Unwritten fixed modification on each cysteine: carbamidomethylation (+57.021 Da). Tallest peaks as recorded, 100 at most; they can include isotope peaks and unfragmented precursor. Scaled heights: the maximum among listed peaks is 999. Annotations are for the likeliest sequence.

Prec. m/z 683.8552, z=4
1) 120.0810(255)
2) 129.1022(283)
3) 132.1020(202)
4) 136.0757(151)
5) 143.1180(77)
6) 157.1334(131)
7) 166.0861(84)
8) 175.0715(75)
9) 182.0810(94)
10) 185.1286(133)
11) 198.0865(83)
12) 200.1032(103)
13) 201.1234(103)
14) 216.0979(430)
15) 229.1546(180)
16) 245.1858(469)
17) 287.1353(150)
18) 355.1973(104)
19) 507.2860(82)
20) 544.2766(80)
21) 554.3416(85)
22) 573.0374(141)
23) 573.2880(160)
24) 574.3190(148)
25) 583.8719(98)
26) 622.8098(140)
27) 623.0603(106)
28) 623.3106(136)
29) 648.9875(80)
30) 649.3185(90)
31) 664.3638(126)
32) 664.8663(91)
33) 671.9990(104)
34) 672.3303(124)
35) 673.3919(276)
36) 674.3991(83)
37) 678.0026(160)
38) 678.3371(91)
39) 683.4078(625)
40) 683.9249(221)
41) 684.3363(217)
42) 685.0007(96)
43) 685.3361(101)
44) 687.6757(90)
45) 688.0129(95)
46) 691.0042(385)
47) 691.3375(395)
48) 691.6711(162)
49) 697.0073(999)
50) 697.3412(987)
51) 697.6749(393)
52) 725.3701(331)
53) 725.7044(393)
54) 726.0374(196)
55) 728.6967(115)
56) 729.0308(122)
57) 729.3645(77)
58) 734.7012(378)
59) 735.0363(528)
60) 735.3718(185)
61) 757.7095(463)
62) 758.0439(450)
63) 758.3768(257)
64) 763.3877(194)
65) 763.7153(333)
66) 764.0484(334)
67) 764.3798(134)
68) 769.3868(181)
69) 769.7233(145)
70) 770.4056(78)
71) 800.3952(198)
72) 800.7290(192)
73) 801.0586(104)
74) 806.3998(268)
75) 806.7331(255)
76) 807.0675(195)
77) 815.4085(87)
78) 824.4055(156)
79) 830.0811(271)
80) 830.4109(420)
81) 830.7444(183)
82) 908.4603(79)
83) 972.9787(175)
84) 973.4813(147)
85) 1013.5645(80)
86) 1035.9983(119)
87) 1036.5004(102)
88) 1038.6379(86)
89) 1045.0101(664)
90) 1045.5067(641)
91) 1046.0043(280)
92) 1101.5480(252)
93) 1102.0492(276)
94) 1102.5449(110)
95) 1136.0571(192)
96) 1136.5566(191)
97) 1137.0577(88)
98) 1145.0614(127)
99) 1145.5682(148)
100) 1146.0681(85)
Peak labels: y1+ (132.1020) | y2+ (245.1858) | b2+ (175.0715) | b6+ (574.3190) | b7+ (673.3919) | b10+ (1013.5645) | b10++ (507.2860) | b13++ (664.3638) | b15++ (770.4056) | b17++ (908.4603) | b18++ (972.9787) | b18+++ (648.9875) | b19+++ (678.0026) | b20++ (1045.0101) | b20+++ (697.0073) | b21++ (1101.5480) | b21+++ (734.7012) | b22++ (1145.0614) | b22+++ (763.7153) | b23+++ (806.3998) | b24+++ (830.0811) | b20-H2O++ (1035.9983) | b22-H2O++ (1136.0571) | internal AL-CO (157.1334) | internal AL (185.1286) | internal SQ-H2O (198.0865) | internal QA (200.1032) | internal IS (201.1234) | internal SQ (216.0979) | internal SQA (287.1353) | internal EKP (355.1973) | immonium F (120.0810) | b18+++ isotope (649.3185) | b13++ isotope (664.8663) | b7+ isotope (674.3991) | b19+++ isotope (678.3371) | b20+++ isotope (697.3412) | b20+++ 2nd isotope (697.6749) | b21+++ isotope (735.0363) | b21+++ 2nd isotope (735.3718) | b22+++ isotope (764.0484) | b22+++ 2nd isotope (764.3798) | b23+++ isotope (806.7331) | b23+++ 2nd isotope (807.0675) | b24+++ isotope (830.4109) | b24+++ 2nd isotope (830.7444) | b18++ isotope (973.4813) | b20-H2O++ isotope (1036.5004) | b20++ isotope (1045.5067) | b20++ 2nd isotope (1046.0043) | b21++ isotope (1102.0492) | b21++ 2nd isotope (1102.5449) | b22-H2O++ isotope (1136.5566) | b22-H2O++ 2nd isotope (1137.0577) | b22++ isotope (1145.5682) | b22++ 2nd isotope (1146.0681)
Best hit: SSSAKIVKPN[+0.9840]GEKPDEFESGISQALL, fairly confident, 95%
Modifications: deamidation on N10 | Theoretical neutral mass: 2731.3916 Da | Intensity explained: 62% | Bond coverage: 15 of 25 | Protein's organism: Homo sapiens | Neutral mass: 2731.392 Da | Order not fixed by the main ion series: S3-I6, K8-N10, G11-K13, P14-D15, E16-F17

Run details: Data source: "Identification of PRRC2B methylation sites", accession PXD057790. Sample species: Homo sapiens. The sample: strain: HEK 293T; extract: chymotrypsin digest. Digestion was done with chymotrypsin. Tandem mass spectra were obtained on Q Exactive by means of HCD fragmentation.